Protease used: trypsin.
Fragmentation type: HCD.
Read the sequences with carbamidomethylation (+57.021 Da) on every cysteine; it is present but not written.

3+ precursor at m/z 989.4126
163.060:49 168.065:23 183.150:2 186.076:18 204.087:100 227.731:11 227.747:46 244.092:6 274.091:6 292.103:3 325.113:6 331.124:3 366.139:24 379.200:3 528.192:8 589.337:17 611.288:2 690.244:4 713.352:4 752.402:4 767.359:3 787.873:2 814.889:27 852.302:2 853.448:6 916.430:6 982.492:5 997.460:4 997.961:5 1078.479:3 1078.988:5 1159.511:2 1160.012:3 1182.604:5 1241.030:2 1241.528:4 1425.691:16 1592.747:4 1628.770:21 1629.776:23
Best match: NESLETYPLTMK, glycosylated (about 1541 Da of glycan, composition uncertain) - 90%
Measured neutral mass: 2965.216 Da
Annotation: 168.065 [HexNAc-2H2O oxonium], 186.076 [HexNAc-H2O oxonium], 204.087 [HexNAc oxonium], 244.092 [b2], 331.124 [b3], 366.139 [HexHexNAc oxonium], 379.200 [y3], 528.192 [Hex2HexNAc oxonium], 589.337 [y5], 611.288 [Y2+++], 713.352 [Y0++], 752.402 [y6], 814.889 [Y1++], 853.448 [y7], 916.430 [Y2++], 982.492 [y8], 997.460 [Y3++], 997.961 [Y3++ iso1], 1078.479 [Y4++], 1078.988 [Y4++ iso1], 1159.511 [Y5++], 1160.012 [Y5++ iso1], 1182.604 [y10], 1425.691 [Y0], 1628.770 [Y1], 1629.776 [Y1 iso1]